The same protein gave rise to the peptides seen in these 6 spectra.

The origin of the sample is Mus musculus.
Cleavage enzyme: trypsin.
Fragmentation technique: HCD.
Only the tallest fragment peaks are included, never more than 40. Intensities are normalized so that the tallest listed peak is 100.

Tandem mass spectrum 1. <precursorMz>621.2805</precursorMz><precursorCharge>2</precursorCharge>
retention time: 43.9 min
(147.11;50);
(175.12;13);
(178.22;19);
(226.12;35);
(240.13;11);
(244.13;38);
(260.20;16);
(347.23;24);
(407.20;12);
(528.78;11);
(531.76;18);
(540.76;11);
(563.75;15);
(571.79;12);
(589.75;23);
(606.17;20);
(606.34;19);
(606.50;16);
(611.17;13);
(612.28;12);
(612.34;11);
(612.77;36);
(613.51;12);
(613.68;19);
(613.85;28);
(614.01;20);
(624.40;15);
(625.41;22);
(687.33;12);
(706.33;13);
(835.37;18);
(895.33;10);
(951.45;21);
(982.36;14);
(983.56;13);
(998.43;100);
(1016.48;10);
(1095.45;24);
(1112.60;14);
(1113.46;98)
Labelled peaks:
y1 +K 147.11
y2 +L 260.20
y3 +S 347.23
y6 +DED 706.33
y7 +E 835.37
y8 +Y 998.43
y9 +N[Deamidated] 1113.46
b2 +KN[Deamidated] 244.13
b3 +Y 407.20
b7 895.33
b8 +S 982.36
b9 +L 1095.45
b2-H2O 226.12
parent-H2O²⁺ 612.28
parent-NH3²⁺ 612.77
Putative peptide: KN[Deamidated]YEDEDSLK
Match confidence: confident

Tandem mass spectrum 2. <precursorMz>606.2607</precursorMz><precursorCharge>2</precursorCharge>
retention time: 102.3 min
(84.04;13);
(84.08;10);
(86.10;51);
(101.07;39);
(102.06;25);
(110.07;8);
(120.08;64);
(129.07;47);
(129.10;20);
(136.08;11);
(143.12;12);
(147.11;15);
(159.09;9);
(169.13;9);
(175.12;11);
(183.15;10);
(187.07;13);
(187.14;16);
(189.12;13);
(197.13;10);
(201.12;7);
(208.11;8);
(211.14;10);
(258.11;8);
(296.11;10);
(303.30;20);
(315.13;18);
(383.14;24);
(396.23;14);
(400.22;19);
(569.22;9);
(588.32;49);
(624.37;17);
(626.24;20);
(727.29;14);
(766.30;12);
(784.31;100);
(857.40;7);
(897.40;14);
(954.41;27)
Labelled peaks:
y1 +K 147.11
y2 +C[Methylthio] 296.11
y3 +S 383.14
y4 +W 569.22
y5 +G 626.24
y6 +T 727.29
y7 +G 784.31
y8 +I 897.40
y9 +G 954.41
b2 +GA 129.07
b3 +E 258.11
b4 +G 315.13
y1-H2O 129.10
y7-H2O 766.30
a2 101.07
EG internal 187.07
immonium E-H2O 84.04
immonium K-NH3 84.08
immonium L/I 86.10
immonium E 102.06
immonium W 159.09
Putative peptide: GAEGIGTGWSC[Methylthio]K
Match confidence: confident

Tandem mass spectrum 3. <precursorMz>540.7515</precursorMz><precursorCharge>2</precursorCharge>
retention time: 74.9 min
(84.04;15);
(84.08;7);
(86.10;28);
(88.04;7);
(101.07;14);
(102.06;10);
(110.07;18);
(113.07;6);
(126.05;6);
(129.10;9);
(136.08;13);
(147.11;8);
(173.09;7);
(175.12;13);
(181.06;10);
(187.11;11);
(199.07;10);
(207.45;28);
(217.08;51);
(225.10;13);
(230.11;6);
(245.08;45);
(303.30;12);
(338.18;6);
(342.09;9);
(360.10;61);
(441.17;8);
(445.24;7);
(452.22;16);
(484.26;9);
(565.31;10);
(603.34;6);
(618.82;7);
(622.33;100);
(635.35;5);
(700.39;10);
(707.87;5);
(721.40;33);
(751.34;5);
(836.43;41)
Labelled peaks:
y1 +R 175.12
y2 +Y 338.18
y3 +N 452.22
y4 +I 565.31
y5 +G 622.33
y6 +V 721.40
y7 +D 836.43
b2 +DE 245.08
b3 +D 360.10
b3-H2O 342.09
a1 88.04
a2 217.08
immonium E-H2O 84.04
immonium L/I 86.10
immonium E 102.06
immonium Y 136.08
Putative peptide: DEDVGINYR
Match confidence: confident

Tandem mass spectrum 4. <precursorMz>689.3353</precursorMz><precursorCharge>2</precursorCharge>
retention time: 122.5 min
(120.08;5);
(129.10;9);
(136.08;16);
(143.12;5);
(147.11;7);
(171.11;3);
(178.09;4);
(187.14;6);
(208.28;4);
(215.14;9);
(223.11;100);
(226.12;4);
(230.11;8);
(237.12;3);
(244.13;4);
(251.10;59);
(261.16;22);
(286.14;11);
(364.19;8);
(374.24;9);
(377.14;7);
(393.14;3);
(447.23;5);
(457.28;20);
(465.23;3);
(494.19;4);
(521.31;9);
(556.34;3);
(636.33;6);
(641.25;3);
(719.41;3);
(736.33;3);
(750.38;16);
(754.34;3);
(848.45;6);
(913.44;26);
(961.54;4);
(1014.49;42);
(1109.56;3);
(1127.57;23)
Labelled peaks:
y1 +K 147.11
y2 +N 261.16
y3 +I 374.24
y4 +F 521.31
y5 +D 636.33
y6 +N 750.38
y7 +Y 913.44
y8 +T 1014.49
y9 +L 1127.57
b2 +SY 251.10
b3 +L 364.19
b4 +T 465.23
y1-H2O 129.10
y2-NH3 244.13
y9-H2O 1109.56
b4-H2O 447.23
a2 223.11
LT-CO internal 187.14
LT internal 215.14
NDF internal 377.14
YND internal 393.14
TYND internal 494.19
immonium F 120.08
immonium Y 136.08
Putative peptide: SYLTYNDFINK
Match confidence: confident

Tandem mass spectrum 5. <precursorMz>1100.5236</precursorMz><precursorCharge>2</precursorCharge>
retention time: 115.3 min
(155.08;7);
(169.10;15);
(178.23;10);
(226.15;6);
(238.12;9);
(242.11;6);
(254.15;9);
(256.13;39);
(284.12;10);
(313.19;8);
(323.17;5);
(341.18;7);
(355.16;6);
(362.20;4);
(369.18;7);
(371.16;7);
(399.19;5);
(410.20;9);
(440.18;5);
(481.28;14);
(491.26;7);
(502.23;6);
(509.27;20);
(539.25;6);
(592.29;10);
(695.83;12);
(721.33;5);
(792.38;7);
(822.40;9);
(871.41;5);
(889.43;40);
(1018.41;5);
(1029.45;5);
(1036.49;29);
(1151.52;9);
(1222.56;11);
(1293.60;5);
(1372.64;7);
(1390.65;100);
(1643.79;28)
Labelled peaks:
y3 +QSK 362.20
y5 +TE 592.29
y6 +E 721.33
y8 +PA 889.43
y9 +F 1036.49
y10 +D 1151.52
y11 +A 1222.56
y12 +A 1293.60
y13 +P 1390.65
y13²⁺ 695.83
y16 +PGV 1643.79
y16²⁺ 822.40
b4 399.19
y8-H2O 871.41
y13-H2O 1372.64
b3-H2O 284.12
b6-H2O 539.25
PG internal 155.08
PA internal 169.10
PAS-H2O internal 238.12
SPG internal 242.11
PGV internal 254.15
PAS internal 256.13
SPGV internal 341.18
PAAD internal 355.16
PASPG internal 410.20
PAADF internal 502.23
PASPGV internal 509.27
Putative peptide: DSVPASPGVPAADFPAETEQSK
Match confidence: confident

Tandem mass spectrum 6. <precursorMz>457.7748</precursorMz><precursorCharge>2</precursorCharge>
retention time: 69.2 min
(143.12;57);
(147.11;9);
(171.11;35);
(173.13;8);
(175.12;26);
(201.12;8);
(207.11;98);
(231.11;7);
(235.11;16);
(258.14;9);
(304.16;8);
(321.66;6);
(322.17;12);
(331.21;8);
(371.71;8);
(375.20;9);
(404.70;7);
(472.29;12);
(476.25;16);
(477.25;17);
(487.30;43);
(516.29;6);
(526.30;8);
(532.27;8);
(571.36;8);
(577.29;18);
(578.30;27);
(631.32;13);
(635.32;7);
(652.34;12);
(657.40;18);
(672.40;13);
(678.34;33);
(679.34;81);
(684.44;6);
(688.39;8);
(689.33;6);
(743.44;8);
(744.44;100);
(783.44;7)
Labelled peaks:
y1 +R 175.12
y3 +VG 331.21
y5 +GV 487.30
y7 +GL 657.40
y8 +S 744.44
b2 +AV 171.11
b3 +S 258.14
a2 143.12
Putative peptide: AVSGLGVVGR
Match confidence: confident

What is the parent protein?
DNA topoisomerase 2-alpha (Top2a, Q01320).